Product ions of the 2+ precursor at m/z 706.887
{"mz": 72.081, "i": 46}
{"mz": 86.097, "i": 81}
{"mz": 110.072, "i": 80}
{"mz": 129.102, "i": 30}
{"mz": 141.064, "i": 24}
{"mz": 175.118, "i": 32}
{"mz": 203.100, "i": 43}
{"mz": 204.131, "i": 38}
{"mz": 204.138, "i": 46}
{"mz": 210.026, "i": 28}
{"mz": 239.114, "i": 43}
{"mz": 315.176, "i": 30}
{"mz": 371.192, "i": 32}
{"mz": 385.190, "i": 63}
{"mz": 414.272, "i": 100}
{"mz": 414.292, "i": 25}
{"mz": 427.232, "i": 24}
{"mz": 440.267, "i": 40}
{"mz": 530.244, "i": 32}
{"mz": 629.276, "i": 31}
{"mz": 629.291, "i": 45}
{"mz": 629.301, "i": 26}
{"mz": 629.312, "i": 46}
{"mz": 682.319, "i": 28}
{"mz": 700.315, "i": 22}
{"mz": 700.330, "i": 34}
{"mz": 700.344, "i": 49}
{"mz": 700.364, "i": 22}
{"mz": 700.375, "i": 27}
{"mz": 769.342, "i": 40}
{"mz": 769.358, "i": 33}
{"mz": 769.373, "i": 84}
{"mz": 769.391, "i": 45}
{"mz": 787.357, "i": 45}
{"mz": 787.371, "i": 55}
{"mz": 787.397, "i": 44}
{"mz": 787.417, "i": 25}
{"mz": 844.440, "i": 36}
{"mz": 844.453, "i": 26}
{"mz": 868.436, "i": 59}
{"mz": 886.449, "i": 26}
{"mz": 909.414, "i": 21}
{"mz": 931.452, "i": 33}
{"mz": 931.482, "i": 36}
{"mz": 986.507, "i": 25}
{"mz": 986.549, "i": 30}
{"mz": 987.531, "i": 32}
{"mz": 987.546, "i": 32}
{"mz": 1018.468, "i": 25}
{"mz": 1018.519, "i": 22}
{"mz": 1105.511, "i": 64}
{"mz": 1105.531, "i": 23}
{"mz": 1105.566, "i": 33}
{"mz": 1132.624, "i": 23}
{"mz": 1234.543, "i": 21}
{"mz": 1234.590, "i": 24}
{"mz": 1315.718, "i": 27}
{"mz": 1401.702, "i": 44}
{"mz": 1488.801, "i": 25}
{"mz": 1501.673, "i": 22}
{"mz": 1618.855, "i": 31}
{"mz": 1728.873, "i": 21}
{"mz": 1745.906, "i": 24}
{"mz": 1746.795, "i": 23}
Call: NAAGIWSWLPLGK [90%]
PTMs: none
Formula: C68H101N17O16
Calculated monoisotopic mass: 1411.7612 Da
Intensity explained: 17%
Backbone bonds with an ion: 3 of 12
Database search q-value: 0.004
Protein match: Proline--tRNA ligase (proS, A0ABN8UW42)
Protein positions: 39-51
Precursor neutral mass: 1411.759 Da
Peak assignments: 86.097 immonium L/I, 129.102 y1-H2O, 239.114 b3-H2O, 414.272 y4, 427.232 b5, 700.344 b7, 986.549 y8, 987.546 y8 isotope
Further peaks fit a co-eluting peptide: HTFSGVASVESSSGEAFHVGK, charge 3, m/z 707.34; its peaks: 787.371 b8, 787.417 y7, 886.449 b9, 1105.531 y11

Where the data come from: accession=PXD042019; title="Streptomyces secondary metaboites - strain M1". Sample species: Streptomyces globisporus. Conditions of this sample: strain: M1 (rhizosphere isolate); material: mycelium (intracellular proteins); time: 3 days; extract: tryptic/Lys-C peptides of TCA-precipitated protein. For digestion, trypsin was used. These spectra were measured on TripleTOF 5600.